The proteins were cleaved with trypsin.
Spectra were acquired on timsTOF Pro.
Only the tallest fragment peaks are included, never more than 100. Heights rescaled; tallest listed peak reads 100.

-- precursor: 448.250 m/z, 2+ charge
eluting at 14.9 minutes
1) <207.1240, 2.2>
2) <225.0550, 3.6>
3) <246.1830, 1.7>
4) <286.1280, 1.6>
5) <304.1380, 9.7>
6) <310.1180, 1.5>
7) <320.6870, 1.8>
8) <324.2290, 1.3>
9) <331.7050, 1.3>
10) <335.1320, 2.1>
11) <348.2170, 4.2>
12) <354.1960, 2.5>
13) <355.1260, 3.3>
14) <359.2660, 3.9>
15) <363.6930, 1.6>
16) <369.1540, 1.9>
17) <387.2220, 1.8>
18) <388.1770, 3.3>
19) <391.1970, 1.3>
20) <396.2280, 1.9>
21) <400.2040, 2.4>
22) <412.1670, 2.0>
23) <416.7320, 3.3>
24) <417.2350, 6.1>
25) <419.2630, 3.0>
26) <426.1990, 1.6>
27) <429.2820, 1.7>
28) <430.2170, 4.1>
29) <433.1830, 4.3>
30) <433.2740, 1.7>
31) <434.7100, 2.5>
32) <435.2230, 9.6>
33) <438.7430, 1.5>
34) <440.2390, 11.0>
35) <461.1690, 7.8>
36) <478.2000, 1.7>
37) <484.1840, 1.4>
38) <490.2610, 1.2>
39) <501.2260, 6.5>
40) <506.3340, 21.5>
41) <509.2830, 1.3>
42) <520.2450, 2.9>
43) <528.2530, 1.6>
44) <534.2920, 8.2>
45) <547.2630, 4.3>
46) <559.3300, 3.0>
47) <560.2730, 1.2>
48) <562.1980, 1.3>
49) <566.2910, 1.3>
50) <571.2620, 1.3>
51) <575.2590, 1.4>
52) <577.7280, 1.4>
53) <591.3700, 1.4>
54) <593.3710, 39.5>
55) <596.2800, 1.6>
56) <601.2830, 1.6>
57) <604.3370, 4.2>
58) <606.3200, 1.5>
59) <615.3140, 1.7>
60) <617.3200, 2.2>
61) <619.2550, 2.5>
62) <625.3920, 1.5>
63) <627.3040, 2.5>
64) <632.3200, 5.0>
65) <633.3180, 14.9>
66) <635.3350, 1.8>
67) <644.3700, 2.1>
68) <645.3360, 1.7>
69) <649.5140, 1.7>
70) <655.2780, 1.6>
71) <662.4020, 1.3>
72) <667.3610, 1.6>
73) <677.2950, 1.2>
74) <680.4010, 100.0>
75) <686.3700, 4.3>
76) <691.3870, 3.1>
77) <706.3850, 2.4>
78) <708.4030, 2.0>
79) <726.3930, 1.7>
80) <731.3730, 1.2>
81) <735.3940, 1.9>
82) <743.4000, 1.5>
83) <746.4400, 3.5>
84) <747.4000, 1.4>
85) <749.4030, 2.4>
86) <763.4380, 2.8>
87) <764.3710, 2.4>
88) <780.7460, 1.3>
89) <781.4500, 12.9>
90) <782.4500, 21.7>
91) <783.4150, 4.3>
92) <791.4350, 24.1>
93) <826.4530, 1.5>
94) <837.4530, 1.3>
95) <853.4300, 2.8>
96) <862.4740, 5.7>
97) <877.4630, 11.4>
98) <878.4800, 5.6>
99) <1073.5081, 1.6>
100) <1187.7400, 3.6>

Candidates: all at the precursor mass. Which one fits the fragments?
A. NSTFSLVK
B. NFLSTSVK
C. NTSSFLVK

Answer: C

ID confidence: 0.99
Peak assignments:
246.18,y2+
359.27,y3+
506.33,y4+
593.37,y5+
680.40,y6+
781.45,y7+
662.40,y6-H2O+
331.71,y6-H2O++
763.44,y7-H2O+
731.37,b7-H2O+
435.22,SSFL internal